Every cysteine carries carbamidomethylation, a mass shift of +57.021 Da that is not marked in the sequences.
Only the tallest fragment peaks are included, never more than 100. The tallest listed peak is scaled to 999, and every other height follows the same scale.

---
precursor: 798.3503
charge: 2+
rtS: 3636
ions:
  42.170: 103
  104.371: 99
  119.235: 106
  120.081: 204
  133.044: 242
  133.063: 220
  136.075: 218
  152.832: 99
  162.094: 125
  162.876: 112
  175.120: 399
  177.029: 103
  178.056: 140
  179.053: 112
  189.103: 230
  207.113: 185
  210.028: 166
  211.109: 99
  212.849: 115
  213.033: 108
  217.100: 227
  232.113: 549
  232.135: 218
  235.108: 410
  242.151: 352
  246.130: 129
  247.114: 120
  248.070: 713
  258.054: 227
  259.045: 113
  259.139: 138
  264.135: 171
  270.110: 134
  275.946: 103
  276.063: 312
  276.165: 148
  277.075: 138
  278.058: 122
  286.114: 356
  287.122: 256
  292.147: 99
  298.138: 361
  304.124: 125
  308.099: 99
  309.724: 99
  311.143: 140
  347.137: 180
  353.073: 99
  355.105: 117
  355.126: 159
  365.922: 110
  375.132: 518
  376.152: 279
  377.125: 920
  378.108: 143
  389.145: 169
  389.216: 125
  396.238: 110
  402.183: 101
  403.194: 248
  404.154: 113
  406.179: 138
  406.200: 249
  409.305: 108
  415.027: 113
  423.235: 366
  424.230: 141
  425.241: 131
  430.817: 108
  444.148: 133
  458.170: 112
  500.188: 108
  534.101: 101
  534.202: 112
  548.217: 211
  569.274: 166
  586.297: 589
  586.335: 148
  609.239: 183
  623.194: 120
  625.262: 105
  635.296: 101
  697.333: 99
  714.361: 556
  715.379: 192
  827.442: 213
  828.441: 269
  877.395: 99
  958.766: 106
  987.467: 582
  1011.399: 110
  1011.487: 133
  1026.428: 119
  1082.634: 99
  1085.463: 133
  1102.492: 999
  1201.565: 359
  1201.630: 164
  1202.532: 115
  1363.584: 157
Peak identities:
mz,ion
120.081,imm(F)
133.044,imm(C(cam))
136.075,imm(Y)
175.120,y1
207.113,a2
217.100,b2-H2O
235.108,b2
259.139,y2-NH3
276.165,y2
347.137,internal SCV
375.132,internal CVD
377.125,b3-H2O
402.183,internal CLQ
406.200,y3-NH3
423.235,y3
569.274,y4-NH3
586.297,y4
609.239,b5
697.333,y5-NH3
714.361,y5
827.442,y6
987.467,y7
1085.463,y8-NH3
1102.492,y8
1201.565,y9
Sequences that fit:
#1 FSCVDCLQYFTR (prob. 0.99)
Calculated mass: 1594.6908 Da | Mass error: -3.0 ppm | Explained intensity: 41% | Stretches of unproven order: F1-S2

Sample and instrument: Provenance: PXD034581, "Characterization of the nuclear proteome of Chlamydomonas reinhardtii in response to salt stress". Organism of origin: Chlamydomonas reinhardtii. The sample: strain: CC-503 cw92 mt+; material: cells; extract: nuclear proteins; medium: TAP medium; time: 24 h. The digesting enzyme was trypsin. The instrument was maXis.